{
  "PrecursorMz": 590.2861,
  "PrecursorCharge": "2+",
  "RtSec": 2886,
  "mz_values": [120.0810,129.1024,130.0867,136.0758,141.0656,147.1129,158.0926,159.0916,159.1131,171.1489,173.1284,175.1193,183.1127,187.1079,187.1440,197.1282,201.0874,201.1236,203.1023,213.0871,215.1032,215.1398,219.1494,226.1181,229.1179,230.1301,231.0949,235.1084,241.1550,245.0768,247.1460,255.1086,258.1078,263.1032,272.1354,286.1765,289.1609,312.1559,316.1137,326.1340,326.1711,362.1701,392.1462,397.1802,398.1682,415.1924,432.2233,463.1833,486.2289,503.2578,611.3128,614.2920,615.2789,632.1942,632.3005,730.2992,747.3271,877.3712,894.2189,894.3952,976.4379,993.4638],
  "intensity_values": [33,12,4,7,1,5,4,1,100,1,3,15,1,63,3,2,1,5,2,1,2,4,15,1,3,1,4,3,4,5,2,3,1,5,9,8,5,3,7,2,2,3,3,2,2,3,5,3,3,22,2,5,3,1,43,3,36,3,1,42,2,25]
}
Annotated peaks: 120.08 -> F immonium; 158.09 -> y1-NH3; 159.11 -> a2; 175.12 -> y1; 187.11 -> b2; 201.09 -> int(EA); 215.10 -> int(AE(me)); 219.15 -> int(VF-CO); 235.11 -> int(FD-CO); 245.08 -> int(DE); 247.15 -> int(VF); 258.11 -> int(E(me)N); 263.10 -> int(FD); 272.14 -> y2-NH3; 286.18 -> b3; 289.16 -> y2; 316.11 -> int(DEA); 362.17 -> int(VFD); 392.15 -> int(FDE); 415.19 -> y3-NH3; 432.22 -> y3; 463.18 -> int(FDEA); 486.23 -> y4-NH3; 503.26 -> y4; 614.29 -> y5-H2O; 615.28 -> y5-NH3; 632.30 -> y5; 730.30 -> y6-NH3; 747.33 -> y6; 877.37 -> y7-NH3; 894.40 -> y7; 976.44 -> y8-NH3; 993.46 -> y8
Proposed peptides:
* SVVFDEAE(me)NR, probability 90%
Modifications: methylation on E8
Monoisotopic mass: 1178.5568 Da
Error: +0.7 ppm
Explained intensity: 85%
Protein match: Ornithine carbamoyltransferase, catabolic (arcB, Q73P70)
Protein's organism: Treponema denticola
Neutral mass: 1178.558 Da

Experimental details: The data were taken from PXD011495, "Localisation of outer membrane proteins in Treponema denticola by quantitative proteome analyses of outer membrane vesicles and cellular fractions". The sample was obtained from Treponema denticola ATCC 35405. Recorded for this sample: strain: ATCC 35405. The proteins were cleaved with trypsin. The instrument in this experiment was Q Exactive; ions were fragmented by HCD.